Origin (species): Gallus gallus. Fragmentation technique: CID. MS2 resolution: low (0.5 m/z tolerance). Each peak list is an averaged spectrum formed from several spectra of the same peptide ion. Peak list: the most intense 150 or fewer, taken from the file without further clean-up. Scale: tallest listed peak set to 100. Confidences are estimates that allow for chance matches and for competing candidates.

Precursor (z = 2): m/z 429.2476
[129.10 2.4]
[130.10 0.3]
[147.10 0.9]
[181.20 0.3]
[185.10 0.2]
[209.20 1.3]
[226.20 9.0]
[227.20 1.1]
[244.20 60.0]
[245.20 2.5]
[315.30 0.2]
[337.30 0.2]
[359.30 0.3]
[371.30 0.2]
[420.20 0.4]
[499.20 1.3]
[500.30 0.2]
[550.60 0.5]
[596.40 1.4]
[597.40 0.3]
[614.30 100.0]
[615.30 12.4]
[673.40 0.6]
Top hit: IAWKDPK [good]
Calculated mass: 856.4807 Da
Intensity explained: 94%
Bond coverage: 1 of 6
Protein match: Vitellogenin-2 (VTG2, P02845)
Residues: 525-531
Taxon: Gallus gallus
Labelled peaks: [(614.30, "b5"), (244.20, "y2"), (615.30, "b5 iso1"), (226.20, "y2-18"), (129.10, "y1-18")]